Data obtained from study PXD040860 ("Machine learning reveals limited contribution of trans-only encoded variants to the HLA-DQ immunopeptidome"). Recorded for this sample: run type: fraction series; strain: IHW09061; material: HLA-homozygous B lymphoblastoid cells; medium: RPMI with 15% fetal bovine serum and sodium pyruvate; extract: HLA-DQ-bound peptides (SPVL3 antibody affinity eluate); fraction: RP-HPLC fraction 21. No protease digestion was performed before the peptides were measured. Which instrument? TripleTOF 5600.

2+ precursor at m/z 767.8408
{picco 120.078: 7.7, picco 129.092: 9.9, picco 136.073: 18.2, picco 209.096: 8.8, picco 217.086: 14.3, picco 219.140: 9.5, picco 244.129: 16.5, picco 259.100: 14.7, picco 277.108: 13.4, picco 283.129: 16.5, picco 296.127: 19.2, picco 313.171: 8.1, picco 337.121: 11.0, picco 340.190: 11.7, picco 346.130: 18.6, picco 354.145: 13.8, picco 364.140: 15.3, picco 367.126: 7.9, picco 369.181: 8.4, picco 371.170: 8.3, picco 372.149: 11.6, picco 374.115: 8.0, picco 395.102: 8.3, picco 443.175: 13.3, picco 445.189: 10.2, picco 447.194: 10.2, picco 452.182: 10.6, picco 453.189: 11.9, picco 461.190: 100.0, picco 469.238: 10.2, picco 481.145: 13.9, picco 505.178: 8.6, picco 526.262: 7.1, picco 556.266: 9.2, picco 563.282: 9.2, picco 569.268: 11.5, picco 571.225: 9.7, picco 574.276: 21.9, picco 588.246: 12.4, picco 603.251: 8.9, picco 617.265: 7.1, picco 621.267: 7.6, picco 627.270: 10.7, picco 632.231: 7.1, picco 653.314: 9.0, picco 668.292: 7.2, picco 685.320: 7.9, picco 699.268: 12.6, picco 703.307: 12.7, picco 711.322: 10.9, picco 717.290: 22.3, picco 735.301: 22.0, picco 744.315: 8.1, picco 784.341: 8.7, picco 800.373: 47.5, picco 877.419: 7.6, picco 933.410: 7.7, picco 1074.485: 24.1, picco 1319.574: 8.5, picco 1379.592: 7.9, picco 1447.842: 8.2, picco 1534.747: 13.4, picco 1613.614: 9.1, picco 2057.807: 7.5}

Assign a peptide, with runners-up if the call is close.
EGGQESFPELPSEE
Confidence: secure, 99%

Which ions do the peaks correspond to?
| m/z | ion |
|---|---|
| 461.190 | y4 |
| 800.373 | y7 |
| 1074.485 | b10 |
| 717.290 | b7-H2O |
| 735.301 | b7 |
| 574.276 | y5 |
| 346.130 | y3-H2O |
| 364.140 | y3 |
| 259.100 | y2-H2O |
| 217.086 | int ES |
| 354.145 | b4-H2O |
| 277.108 | y2 |
| 443.175 | y4-H2O |
| 703.307 | y6 |
| 588.246 | b6 |
| 340.190 | int PEL |
| 372.149 | b4 |
| 556.266 | y5-H2O |
| 653.314 | int PELPSE |
| 685.320 | y6-H2O |
| 120.078 | imm F |

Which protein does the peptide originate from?
Protein Niban 1 (NIBAN1, Q9BZQ8), residues 915 to 928.